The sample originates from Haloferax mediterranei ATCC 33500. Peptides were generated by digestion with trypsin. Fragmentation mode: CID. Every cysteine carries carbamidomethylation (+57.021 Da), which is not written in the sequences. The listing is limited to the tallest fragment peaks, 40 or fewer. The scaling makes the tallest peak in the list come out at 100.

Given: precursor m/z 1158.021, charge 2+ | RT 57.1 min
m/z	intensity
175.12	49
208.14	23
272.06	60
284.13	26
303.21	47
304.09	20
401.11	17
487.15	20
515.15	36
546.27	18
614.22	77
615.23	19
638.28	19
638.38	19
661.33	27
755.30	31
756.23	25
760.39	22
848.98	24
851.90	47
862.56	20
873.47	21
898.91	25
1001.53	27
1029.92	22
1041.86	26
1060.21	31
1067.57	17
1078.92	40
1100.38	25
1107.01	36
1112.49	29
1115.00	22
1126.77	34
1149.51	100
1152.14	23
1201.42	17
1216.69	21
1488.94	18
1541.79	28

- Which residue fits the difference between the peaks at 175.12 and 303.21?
  The step is 128.09; lysine (K) has residue mass 128.09 and matches it.

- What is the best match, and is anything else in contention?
  (pyro)-QCENVCPNDTIQIVQDDKR
Confidence: 99%

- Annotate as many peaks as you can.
  175.12 y1 | 272.06 b2 | 303.21 y2 | 401.11 b3 | 515.15 b4 | 614.22 b5 | 661.33 y5 | 756.23 b6-H2O | 760.39 y6 | 873.47 y7 | 1001.53 y8 | 1100.38 b9 | 1149.51 prec-NH3++ | 1201.42 b10 | 1541.79 y13

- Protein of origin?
  (4Fe-4S)-binding protein (nuoI, I3R388), residues 52 to 70.

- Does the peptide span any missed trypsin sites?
  Total missed: 1 (after K18).